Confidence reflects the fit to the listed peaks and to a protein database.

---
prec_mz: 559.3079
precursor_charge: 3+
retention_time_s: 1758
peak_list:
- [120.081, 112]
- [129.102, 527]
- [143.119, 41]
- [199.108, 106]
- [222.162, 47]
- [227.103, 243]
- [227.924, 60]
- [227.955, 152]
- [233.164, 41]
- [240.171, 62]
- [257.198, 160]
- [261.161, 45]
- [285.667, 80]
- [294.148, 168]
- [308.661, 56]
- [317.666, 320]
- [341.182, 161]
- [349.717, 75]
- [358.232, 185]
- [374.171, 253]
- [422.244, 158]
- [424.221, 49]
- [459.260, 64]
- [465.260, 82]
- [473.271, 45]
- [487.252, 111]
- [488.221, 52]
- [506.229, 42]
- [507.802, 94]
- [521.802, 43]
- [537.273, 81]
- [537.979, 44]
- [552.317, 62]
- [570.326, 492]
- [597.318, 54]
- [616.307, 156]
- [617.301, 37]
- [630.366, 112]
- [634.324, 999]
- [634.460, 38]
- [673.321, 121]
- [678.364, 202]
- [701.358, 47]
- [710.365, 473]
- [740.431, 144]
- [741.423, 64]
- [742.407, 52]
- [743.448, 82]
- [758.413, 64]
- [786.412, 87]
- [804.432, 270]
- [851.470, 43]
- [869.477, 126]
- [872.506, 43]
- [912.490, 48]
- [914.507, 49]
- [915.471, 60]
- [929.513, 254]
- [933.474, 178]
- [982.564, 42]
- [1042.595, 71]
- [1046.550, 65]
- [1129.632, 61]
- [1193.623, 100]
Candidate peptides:
- KKPEFLEGLPDKM[Oxidation]K, firm, 99%
Molecular formula: C76H126N18O22S
Monoisotopic mass: 1674.9015 Da
Error: +0.2 ppm
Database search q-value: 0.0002
Order taken from the database: P3-E4, M13-K14
What each peak is:
294.148 → y2
422.244 → y3
537.273 → y4
634.324 → y5
317.666 → y5^2
804.432 → y7
933.474 → y8
1046.550 → y9
1193.623 → y10
597.318 → y10^2
710.365 → y12^2
257.198 → b2
129.102 → b2^2
630.366 → b5
743.448 → b6
929.513 → b8
465.260 → b8^2
1042.595 → b9
521.802 → b9^2
570.326 → b10^2
473.271 → y4-CH4SO
616.307 → y5-H2O
617.301 → y5-NH3
285.667 → y5-CH4SO^2
308.661 → y5-H2O^2
740.431 → y7-CH4SO
786.412 → y7-H2O
869.477 → y8-CH4SO
915.471 → y8-H2O
982.564 → y9-CH4SO
1129.632 → y10-CH4SO
678.364 → y12-CH4SO^2
701.358 → y12-H2O^2
240.171 → b2-NH3
912.490 → b8-NH3
537.979 → parent-CH4SO^3
199.108 → PE-CO internal
227.103 → PE internal
233.164 → FL-CO internal
261.161 → FL internal
341.182 → PDK internal
374.171 → PEF internal
488.221 → PDKM[Oxidation] internal
673.321 → PEFLEG internal
120.081 → immonium F

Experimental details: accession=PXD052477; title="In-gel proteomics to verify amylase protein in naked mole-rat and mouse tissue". Species in the dataset: Mus musculus and Heterocephalus glaber. Conditions of this sample: extract: in-gel tryptic digest. Enzymatic digestion was performed using trypsin. Fragmentation by HCD; spectra measured on Orbitrap Exploris 480.